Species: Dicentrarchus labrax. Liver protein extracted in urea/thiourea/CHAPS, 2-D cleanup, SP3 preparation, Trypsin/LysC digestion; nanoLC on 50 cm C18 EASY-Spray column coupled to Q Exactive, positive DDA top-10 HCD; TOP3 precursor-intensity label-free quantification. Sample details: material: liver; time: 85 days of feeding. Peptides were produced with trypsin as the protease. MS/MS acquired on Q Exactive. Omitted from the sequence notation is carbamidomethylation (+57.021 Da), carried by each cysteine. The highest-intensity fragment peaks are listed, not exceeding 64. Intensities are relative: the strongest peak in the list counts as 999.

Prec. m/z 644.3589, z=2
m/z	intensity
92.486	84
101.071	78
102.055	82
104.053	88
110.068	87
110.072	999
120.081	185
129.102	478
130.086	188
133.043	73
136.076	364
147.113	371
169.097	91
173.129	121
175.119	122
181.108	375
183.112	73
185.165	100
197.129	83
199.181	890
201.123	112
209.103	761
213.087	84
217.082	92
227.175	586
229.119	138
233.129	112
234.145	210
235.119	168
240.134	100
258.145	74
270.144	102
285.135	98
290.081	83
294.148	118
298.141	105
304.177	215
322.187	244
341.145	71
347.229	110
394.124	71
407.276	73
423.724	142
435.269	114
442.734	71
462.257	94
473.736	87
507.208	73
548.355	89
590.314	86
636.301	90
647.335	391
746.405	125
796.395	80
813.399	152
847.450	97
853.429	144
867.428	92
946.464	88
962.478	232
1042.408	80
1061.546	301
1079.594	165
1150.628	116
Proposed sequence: ILVDTVGTDNLK - very high
Modified residues: none
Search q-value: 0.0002
Measured neutral mass: 1286.703 Da
Matched peaks:
mz,ion
129.102,y1-H2O
130.086,y1-NH3
147.113,y1
199.181,a2
227.175,b2
240.134,internal-TVG-H2O
258.145,internal-TVG
590.314,y5
647.335,y6
746.405,y7
847.450,y8
962.478,y9
1061.546,y10